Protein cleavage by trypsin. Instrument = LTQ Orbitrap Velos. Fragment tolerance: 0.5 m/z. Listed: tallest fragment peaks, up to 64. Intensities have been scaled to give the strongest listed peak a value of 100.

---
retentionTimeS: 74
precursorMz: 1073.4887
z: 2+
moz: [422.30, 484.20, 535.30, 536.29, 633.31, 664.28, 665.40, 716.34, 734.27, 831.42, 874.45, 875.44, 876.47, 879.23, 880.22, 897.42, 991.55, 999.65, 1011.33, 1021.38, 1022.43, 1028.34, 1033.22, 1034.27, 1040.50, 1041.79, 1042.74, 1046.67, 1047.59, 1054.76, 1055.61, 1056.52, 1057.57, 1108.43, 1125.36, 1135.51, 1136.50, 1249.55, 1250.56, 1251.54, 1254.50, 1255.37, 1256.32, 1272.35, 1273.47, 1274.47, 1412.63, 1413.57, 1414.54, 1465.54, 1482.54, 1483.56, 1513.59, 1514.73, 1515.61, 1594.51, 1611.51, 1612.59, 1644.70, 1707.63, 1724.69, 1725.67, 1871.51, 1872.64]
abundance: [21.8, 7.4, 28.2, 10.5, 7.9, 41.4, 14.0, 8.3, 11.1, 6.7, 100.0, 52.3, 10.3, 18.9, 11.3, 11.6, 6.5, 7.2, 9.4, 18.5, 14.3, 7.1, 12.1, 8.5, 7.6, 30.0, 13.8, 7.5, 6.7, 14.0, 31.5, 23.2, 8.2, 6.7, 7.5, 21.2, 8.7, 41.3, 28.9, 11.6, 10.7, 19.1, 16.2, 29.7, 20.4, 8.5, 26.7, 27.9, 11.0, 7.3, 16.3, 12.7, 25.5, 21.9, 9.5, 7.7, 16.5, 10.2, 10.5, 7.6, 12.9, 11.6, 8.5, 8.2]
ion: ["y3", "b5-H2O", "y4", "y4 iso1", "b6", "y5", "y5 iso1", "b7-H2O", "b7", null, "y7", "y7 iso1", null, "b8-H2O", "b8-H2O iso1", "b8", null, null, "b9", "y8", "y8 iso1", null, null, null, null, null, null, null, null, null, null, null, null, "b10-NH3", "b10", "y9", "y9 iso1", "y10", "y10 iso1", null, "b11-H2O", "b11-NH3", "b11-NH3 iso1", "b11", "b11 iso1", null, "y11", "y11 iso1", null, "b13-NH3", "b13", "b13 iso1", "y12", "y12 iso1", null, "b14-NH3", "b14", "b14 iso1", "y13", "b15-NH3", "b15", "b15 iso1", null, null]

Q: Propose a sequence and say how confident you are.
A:
1. SGEIDMTYNNM[+15.9949]PIELFQK | 99%

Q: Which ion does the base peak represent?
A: m/z 874.45, ion y7, the last 7 residues (PIELFQK), charge 1+.